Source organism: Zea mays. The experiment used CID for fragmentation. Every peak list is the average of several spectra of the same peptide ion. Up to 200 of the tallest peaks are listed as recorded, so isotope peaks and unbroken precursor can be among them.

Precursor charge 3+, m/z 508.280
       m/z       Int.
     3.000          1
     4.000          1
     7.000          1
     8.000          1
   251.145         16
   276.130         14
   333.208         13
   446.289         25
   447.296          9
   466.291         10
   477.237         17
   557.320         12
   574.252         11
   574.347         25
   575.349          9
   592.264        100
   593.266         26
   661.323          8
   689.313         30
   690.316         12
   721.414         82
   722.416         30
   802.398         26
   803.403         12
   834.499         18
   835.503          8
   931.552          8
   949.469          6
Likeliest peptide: HLPEDPLFQLVSK [99%]
Elemental formula: C71H111N17O20 | Order not shown by the fragments: H1-L2, P3-E4, V11-K13
Identified fragments: b2 at 251.145, int FQ at 276.130, y3 at 333.208, y4 at 446.289, y4 isotope at 447.296, b4 at 477.237, y5-NH3 at 557.320, b5-H2O at 574.252, y5 at 574.347, y5 isotope at 575.349, b5 at 592.264, b5 isotope at 593.266, a6 at 661.323, b6 at 689.313, b6 isotope at 690.316, y6 at 721.414, y6 isotope at 722.416, b7 at 802.398, b7 isotope at 803.403, y7 at 834.499, y7 isotope at 835.503, y8 at 931.552, b8 at 949.469